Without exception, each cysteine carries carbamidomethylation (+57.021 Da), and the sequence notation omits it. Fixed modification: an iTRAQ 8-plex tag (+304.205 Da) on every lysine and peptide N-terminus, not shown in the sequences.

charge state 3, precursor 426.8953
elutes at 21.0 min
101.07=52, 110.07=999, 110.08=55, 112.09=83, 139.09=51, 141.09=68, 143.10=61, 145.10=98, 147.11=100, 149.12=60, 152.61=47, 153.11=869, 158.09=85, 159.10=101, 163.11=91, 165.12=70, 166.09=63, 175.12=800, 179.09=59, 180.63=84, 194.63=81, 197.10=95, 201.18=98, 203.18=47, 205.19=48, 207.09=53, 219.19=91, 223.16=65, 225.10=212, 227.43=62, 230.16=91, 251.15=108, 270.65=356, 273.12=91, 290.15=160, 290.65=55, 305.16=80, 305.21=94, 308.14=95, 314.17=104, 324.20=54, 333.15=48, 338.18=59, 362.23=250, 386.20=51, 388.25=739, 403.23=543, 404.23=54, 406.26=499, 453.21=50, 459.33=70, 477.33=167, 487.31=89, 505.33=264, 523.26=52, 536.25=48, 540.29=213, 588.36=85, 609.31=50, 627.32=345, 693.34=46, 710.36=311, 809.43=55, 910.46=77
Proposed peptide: TVM(+15.99)SHLDR
ID confidence: 99%
Explained intensity: 60%
Bonds covered: 7 of 7
Precursor neutral mass: 1277.664 Da
Stretches of unproven order: none
Matched peaks: {"y1": 175.12, "y2": 290.15, "y3": 403.23, "y4": 540.29, "y4++": 270.65, "y5": 627.32, "y5++": 314.17, "b1": 406.26, "b2": 505.33, "y1-NH3": 158.09, "y2-NH3": 273.12, "y3-NH3": 386.20, "y4-NH3": 523.26, "y5-H2O": 609.31, "y5-H2O++": 305.16, "y6-CH4SO": 710.36, "y7-CH4SO": 809.43, "b2-H2O": 487.31, "b3-CH4SO": 588.36, "a2": 477.33, "internal SH-CO": 197.10, "internal SH-H2O": 207.09, "internal HL-CO": 223.16, "internal SH": 225.10, "internal HL": 251.15, "internal SHL": 338.18, "internal SHLD": 453.21, "imm. H": 110.07, "imm. R-NH3": 112.09}

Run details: This one is from Capra hircus. Experimental condition: strain: Anhui white goat; material: ovary; itraq mix: prepubertal and pubertal ovaries. Protease: trypsin. Recorded on Q Exactive HF.